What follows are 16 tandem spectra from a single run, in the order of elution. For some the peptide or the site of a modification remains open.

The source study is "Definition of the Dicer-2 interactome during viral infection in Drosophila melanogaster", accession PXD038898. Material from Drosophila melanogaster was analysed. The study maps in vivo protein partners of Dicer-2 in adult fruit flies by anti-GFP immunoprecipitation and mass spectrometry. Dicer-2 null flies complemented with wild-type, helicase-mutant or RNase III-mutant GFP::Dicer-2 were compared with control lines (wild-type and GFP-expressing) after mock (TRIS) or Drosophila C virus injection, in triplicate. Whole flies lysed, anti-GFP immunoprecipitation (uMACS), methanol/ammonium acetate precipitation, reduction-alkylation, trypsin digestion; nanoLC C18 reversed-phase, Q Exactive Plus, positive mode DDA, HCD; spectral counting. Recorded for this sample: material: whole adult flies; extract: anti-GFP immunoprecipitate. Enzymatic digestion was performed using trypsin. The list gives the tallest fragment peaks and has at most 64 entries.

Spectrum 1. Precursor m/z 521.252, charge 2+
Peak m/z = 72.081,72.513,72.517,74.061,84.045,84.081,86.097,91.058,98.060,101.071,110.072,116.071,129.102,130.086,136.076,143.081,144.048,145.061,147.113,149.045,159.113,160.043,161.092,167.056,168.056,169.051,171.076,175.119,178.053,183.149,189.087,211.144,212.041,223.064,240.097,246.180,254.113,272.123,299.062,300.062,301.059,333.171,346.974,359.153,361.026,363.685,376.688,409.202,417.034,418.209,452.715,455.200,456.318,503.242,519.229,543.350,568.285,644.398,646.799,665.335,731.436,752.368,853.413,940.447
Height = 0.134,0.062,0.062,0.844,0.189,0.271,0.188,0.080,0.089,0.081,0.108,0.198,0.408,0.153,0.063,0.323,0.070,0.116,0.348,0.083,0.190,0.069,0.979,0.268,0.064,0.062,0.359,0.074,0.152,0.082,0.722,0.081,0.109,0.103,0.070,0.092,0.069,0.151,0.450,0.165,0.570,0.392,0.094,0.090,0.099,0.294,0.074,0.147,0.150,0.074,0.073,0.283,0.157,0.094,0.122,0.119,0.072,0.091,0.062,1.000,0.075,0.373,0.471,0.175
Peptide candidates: no peptide assigned

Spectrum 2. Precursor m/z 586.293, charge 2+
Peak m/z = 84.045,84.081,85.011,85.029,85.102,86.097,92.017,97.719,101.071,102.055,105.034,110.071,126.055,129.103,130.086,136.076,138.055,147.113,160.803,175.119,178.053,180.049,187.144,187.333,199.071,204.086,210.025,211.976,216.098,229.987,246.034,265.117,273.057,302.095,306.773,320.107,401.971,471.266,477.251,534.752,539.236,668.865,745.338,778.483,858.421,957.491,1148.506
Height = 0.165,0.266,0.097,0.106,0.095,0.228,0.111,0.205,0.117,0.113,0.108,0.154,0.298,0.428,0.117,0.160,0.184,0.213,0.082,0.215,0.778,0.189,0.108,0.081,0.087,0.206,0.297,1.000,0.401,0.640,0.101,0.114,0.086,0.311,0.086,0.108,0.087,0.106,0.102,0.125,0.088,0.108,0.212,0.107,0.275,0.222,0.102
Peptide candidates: unknown

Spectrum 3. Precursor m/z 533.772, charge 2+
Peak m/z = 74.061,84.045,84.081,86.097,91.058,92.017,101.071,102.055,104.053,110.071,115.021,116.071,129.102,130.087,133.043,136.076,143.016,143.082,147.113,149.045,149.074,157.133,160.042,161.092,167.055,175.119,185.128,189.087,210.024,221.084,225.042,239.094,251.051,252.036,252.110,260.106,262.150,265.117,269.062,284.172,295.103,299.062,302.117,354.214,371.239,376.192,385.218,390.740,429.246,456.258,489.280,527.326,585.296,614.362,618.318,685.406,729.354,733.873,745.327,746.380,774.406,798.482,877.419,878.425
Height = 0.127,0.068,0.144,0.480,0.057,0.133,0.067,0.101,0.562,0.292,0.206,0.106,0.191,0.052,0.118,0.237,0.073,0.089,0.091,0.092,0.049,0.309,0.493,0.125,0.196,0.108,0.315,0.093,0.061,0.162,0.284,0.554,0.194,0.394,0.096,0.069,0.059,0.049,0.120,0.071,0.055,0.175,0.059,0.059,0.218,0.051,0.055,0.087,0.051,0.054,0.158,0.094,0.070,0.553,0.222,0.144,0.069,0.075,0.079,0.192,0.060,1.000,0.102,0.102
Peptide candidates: unassigned
Seems to contain ions of: STMQELNSR [z=2] - y1 175.119, b2 189.087, y2 262.150, y3 376.192, y4 489.280, y5 618.318, y6 746.380, y7 877.419

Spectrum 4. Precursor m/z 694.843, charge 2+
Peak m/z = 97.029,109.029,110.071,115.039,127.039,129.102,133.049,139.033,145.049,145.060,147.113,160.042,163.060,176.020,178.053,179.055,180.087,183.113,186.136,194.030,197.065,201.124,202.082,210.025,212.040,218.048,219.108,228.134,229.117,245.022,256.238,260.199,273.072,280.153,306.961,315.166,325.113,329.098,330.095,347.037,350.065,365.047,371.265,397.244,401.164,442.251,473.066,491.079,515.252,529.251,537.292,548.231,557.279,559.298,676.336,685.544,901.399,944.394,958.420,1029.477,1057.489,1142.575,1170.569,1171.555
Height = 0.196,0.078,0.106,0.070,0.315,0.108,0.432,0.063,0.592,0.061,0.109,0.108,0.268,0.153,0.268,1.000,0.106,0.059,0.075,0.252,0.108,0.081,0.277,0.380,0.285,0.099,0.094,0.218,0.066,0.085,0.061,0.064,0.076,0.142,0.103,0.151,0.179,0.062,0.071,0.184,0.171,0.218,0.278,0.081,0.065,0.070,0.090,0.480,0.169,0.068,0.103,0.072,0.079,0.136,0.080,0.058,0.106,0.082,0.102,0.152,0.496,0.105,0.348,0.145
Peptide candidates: no reliable match

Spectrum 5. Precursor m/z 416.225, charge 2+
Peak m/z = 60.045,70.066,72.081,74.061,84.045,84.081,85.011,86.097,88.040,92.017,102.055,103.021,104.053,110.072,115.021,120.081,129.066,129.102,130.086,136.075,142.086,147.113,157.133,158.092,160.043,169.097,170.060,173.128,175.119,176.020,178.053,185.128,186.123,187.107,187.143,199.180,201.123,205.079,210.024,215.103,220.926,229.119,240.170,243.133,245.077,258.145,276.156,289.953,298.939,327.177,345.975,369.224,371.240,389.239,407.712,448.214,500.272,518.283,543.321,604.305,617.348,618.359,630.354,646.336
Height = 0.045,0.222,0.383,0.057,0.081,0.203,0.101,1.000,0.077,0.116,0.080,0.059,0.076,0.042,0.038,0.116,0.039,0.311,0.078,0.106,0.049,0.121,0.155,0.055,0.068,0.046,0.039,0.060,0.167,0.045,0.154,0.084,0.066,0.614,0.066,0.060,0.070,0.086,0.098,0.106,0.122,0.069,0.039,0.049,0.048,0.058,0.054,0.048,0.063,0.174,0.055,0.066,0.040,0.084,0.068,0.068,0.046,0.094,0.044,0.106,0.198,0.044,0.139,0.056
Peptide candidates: {"DVVELEK": "85%"}
Formula: C36H62N8O14
Bonds covered: 5 of 6
What each peak is:
ion	m/z
y1	147.113
y2	276.156
y3	389.239
y4	518.283
y5	617.348
b2	215.103
y1-H2O	129.102
y1-NH3	130.086
y2-H2O	258.145
y4-H2O	500.272
a1	88.040
a2	187.107
prec-NH3^2+	407.712
int. VE-CO	201.123
int. VE	229.119
int. EL	243.133
V immonium	72.081
E-H2O immonium	84.045
K-NH3 immonium	84.081
L/I immonium	86.097
E immonium	102.055

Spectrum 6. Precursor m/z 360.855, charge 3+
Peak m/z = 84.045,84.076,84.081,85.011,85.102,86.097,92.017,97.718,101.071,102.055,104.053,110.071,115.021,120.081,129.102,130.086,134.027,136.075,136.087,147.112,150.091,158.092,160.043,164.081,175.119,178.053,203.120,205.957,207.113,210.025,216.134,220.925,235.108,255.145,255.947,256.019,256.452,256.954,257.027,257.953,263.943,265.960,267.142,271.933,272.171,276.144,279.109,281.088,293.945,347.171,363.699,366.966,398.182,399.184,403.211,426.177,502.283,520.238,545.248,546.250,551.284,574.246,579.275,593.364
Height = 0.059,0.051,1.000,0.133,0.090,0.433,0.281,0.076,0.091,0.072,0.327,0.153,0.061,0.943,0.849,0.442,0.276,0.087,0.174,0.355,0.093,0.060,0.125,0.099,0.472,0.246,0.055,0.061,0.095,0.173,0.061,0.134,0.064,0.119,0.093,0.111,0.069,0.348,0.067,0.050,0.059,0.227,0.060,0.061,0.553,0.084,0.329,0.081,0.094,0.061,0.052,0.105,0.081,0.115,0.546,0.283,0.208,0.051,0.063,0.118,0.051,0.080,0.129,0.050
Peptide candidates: {"SKESFVMPR": "80%"}
What each peak is:
ion	m/z
y1	175.119
y2	272.171
y3	403.211
y4	502.283
b2	216.134
b5	579.275
y1-NH3	158.092
y2-NH3	255.145
a5	551.284
E-H2O immonium	84.045
K-NH3 immonium	84.081
E immonium	102.055
M immonium	104.053
F immonium	120.081

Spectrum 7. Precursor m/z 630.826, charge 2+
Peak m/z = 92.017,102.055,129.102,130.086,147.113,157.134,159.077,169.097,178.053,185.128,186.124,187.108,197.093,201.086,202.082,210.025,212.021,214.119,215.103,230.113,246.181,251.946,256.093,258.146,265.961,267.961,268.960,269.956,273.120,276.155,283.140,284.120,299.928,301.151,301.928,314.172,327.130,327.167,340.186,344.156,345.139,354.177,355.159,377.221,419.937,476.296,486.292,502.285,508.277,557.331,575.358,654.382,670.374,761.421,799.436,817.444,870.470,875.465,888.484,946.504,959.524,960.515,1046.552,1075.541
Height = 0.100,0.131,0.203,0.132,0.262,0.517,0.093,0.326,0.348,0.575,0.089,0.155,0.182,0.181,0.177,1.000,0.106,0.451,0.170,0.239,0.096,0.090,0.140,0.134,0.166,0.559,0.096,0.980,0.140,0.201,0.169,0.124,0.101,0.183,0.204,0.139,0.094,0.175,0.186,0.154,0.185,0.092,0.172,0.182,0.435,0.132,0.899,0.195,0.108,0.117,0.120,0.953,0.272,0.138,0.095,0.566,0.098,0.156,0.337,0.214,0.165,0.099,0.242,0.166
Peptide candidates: unidentified

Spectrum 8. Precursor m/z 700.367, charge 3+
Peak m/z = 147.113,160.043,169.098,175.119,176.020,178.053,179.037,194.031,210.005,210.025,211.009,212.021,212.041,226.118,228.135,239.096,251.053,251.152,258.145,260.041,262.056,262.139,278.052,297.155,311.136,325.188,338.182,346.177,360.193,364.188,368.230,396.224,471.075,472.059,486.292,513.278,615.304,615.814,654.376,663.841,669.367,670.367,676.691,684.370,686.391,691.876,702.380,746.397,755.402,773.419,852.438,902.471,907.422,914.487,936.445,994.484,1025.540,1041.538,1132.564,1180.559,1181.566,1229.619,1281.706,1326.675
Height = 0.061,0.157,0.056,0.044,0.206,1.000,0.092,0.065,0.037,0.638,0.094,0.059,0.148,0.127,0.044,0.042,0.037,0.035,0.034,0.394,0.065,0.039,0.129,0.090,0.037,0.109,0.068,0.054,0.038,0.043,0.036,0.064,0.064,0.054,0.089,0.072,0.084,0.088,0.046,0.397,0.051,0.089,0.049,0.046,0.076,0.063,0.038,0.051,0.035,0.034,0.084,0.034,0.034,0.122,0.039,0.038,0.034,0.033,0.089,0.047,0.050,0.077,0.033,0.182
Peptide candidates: unknown

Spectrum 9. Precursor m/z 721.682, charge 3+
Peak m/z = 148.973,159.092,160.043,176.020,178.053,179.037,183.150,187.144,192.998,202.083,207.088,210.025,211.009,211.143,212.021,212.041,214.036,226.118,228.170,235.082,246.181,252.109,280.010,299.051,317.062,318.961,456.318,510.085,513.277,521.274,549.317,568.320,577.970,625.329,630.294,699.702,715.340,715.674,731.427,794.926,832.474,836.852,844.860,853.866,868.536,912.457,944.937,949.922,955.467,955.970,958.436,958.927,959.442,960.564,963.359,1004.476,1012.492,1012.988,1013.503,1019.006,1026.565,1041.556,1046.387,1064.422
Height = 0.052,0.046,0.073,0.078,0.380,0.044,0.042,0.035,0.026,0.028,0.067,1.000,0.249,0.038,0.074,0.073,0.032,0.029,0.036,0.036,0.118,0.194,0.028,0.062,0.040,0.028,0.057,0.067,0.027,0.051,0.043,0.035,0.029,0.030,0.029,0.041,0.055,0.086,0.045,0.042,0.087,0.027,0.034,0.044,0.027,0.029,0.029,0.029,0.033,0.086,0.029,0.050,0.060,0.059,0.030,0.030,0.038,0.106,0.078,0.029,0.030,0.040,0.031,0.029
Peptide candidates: no peptide assigned

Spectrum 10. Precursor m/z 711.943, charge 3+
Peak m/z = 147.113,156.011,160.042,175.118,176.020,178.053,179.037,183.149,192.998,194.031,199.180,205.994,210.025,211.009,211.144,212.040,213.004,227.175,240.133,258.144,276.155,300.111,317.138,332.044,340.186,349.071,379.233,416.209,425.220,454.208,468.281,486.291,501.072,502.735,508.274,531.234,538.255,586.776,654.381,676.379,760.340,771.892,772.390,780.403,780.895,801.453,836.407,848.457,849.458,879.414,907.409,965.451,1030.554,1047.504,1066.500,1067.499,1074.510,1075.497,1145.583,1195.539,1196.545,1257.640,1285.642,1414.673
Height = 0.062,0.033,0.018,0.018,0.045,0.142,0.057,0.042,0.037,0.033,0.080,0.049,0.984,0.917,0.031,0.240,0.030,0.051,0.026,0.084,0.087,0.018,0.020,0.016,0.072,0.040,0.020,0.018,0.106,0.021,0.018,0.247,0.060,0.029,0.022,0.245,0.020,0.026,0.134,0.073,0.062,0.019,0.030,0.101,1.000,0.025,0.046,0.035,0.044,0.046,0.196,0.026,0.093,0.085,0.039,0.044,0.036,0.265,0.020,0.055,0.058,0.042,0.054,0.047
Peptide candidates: unknown

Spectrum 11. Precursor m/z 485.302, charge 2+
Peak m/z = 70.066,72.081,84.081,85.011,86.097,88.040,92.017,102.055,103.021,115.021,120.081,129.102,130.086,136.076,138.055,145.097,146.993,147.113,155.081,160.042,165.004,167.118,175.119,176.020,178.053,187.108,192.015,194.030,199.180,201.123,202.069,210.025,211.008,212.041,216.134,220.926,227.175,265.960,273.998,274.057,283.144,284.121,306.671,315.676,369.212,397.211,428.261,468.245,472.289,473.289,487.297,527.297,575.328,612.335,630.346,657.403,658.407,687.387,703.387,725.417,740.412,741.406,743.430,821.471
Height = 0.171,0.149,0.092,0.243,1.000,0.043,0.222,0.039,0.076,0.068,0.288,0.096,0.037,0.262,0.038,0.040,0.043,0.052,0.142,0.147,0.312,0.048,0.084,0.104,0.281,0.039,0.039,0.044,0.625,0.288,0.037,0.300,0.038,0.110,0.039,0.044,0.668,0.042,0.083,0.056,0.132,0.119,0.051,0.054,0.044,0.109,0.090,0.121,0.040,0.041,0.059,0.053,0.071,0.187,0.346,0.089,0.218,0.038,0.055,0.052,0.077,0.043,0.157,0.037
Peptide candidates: {"LLLQQELL": "15%", "LLLQQEII": "15%"}
The sequence fits with Ile and with Leu.
What each peak is, assuming the first:
ion	m/z
y5	630.346
y6	743.430
b2	227.175
b6	725.417
y5-H2O	612.335
b7-NH3	821.471
a2	199.180
L/I immonium	86.097
E immonium	102.055

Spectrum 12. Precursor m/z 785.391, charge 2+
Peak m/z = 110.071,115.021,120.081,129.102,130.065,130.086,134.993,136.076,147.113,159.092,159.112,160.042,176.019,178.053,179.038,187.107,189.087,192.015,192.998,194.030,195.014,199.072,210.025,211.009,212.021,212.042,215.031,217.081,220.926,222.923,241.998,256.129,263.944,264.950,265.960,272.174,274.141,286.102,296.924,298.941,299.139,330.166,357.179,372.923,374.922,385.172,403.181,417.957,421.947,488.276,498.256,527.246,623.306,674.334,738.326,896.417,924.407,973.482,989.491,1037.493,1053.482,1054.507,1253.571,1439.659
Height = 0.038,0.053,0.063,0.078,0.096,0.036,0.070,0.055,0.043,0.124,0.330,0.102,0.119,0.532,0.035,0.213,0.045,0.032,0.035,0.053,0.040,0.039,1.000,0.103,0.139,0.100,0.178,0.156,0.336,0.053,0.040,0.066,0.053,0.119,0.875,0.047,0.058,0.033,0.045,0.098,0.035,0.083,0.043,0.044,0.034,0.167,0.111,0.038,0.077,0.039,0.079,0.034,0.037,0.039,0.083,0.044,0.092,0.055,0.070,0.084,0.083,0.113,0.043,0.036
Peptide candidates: unassigned

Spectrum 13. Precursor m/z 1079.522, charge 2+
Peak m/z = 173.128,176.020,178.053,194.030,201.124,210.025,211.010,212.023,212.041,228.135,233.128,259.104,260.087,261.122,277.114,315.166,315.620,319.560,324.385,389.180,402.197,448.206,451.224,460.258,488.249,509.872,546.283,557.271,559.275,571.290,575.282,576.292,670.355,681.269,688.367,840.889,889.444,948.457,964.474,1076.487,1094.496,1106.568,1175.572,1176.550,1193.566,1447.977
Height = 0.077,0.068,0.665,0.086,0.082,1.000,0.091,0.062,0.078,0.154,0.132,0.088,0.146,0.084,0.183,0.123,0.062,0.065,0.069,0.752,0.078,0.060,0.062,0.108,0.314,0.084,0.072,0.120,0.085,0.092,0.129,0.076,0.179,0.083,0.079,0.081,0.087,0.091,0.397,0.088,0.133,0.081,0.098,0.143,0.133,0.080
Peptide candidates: unassigned

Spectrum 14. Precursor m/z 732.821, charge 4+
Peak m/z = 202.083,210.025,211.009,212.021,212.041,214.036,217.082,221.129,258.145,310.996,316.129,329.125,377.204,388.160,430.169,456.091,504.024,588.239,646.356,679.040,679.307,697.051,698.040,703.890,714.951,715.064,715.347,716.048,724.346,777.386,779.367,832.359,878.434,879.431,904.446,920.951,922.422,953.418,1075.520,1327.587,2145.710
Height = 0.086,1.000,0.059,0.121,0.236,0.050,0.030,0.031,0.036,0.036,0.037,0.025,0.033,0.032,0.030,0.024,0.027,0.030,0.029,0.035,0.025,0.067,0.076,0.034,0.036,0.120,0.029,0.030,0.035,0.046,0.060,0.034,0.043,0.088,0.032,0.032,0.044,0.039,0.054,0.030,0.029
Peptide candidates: none found

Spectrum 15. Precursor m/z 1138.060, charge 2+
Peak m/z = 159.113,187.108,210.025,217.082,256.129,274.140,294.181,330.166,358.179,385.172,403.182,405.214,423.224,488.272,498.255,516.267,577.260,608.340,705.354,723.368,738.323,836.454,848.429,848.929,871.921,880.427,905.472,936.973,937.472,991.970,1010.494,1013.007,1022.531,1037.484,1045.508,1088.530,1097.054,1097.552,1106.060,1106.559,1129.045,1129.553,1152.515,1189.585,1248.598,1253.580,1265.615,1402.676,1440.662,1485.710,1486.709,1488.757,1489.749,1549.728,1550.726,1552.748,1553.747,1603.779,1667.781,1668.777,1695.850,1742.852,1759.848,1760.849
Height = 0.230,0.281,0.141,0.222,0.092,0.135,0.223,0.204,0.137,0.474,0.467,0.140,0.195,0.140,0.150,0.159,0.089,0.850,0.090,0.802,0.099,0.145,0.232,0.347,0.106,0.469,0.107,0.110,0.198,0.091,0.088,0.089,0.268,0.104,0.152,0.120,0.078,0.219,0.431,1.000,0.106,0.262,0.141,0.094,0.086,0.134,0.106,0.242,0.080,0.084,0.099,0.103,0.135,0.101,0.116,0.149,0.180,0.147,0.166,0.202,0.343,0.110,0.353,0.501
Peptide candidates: unknown

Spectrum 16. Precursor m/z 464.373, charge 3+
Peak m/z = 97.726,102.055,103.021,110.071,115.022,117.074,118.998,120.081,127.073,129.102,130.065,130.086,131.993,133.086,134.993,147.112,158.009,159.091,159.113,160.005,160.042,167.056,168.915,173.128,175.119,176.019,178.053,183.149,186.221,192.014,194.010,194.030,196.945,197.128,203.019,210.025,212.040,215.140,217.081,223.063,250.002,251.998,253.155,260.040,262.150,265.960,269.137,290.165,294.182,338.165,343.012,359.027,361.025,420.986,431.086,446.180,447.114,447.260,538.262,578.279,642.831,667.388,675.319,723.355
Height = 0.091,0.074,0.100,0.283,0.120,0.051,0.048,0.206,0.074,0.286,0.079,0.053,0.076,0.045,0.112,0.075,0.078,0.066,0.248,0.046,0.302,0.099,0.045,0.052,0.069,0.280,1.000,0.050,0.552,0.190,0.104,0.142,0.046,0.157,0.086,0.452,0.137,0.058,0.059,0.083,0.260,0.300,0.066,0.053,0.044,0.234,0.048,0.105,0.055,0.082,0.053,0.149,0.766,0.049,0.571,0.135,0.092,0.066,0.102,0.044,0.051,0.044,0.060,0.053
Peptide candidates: unidentified